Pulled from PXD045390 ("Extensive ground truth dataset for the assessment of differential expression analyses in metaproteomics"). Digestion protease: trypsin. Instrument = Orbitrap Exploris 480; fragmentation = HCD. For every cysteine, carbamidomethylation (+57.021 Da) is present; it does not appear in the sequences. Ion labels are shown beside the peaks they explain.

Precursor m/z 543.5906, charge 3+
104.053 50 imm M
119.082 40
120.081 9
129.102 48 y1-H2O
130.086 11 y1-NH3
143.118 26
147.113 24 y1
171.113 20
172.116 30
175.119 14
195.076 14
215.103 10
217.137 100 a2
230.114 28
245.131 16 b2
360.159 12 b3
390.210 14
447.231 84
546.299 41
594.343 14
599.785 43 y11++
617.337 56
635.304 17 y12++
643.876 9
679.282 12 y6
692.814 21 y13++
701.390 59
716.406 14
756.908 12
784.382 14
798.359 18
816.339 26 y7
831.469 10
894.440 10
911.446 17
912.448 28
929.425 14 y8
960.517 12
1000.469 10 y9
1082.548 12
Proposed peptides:
#1 MLDAPTALHNNCSGK | 0.99
Calculated mass: 1627.7447 Da
Looks chimeric with: EKPQEGEIVAVGSGAR/3 at m/z 542.95, with y1 175.119, y4 390.210, y5 447.231, y6 546.299, y7 617.337, y8 716.406, b7 798.359, b8 911.446